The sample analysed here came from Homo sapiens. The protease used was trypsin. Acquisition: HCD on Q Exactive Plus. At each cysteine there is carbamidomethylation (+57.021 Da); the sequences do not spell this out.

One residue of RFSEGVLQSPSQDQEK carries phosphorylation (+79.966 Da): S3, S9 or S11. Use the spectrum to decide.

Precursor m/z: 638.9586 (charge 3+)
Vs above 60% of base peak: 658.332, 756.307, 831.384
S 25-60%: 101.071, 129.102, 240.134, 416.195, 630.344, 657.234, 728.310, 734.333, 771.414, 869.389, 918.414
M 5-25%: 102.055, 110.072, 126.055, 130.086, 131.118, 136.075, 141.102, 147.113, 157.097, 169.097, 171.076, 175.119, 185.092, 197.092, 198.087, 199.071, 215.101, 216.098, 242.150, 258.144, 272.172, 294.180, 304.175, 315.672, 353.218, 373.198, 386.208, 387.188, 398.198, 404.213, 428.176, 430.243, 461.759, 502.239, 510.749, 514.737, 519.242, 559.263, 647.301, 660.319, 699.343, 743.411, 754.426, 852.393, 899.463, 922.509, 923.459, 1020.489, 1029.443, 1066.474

With the modification at S3, the peptide reads RFS(ph)EGVLQSPSQDQEK. Fits S3, not S9: b6 at 756.307, b7 at 869.389 and y8 at 918.414. b6 at 756.307, y7 at 831.384 and y8 at 918.414 will fit S3 but will not fit S11.

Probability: 0.99
Ions assigned:
101.071  Imm-Q
102.055  Imm-E
129.102  y1-H2O
130.086  y1-NH3
147.113  y1
157.097  internal GV
185.092  internal SP
198.087  internal QS-H2O
216.098  internal QS
242.150  internal LQ
258.144  y2-H2O
304.175  b2
373.198  b3-H3PO4
387.188  y3-NH3
404.213  y3
416.195  y7^2
428.176  internal PSQD
502.239  b4-H3PO4
514.737  y9-H2O^2
519.242  y4
559.263  b5-H3PO4
647.301  y5
657.234  b5
658.332  y12^2
728.310  a6
734.333  y6
756.307  b6
771.414  b7-H3PO4
831.384  y7
869.389  b7
918.414  y8
1029.443  y9-NH3
1066.474  b9-H2O